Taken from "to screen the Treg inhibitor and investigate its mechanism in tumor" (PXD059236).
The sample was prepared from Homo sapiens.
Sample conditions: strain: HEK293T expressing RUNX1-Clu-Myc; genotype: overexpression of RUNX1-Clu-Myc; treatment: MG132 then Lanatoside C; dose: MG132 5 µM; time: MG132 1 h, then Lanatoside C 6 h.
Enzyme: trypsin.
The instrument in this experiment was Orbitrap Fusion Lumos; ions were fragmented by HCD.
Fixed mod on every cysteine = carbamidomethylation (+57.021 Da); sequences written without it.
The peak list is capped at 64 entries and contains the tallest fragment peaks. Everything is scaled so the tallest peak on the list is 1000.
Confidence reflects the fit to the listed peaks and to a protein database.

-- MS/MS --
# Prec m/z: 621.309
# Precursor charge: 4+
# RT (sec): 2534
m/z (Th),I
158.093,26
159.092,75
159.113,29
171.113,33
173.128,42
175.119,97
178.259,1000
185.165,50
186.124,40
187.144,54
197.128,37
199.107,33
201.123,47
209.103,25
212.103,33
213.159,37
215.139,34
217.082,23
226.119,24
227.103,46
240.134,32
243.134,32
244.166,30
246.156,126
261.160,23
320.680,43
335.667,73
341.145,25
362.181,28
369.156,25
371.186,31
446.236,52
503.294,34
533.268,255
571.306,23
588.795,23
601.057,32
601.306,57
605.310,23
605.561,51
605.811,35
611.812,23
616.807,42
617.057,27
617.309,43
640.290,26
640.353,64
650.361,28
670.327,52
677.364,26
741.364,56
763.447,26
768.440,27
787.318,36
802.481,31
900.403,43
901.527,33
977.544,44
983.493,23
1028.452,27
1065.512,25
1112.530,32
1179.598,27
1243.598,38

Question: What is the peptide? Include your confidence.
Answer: (-17.03)-QAWDRM(+15.99)LQTLKELEAHSAEAR, 99%

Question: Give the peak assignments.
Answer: y1-NH3 at 158.093, W immonium at 159.092, y1 at 175.119, y2 at 246.156, y6^2+ at 335.667, y7-H2O^2+ at 362.181, b3 at 369.156, y7^2+ at 371.186, y4 at 446.236, y5 at 533.268, p-CH4SO^4+ at 605.310, p-CH4SO^4+ isotope at 605.561, p-CH4SO^4+ 2nd isotope at 605.811, y11-H2O^2+ at 611.812, p-H2O^4+ at 616.807, p-NH3^4+ at 617.057, p-NH3^4+ isotope at 617.309, b5 at 640.290, y6 at 670.327, y12^2+ at 677.364, y7 at 741.364, b6 at 787.318, b7 at 900.403, y9 at 983.493, b8 at 1028.452, b9-CH4SO at 1065.512, y10 at 1112.530

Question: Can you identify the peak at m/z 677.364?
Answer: At m/z 677.364: y12^2+, corresponding to the last 12 residues (LKELEAHSAEAR), charge 2+.

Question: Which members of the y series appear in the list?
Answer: y1, y2, y4, y5, y6, y7, y9, y10 and y12.

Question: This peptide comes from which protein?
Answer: Myb-binding protein 1A (MYBBP1A, Q9BQG0), residues 571 to 591.

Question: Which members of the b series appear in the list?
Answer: b3, b5, b6, b7 and b8.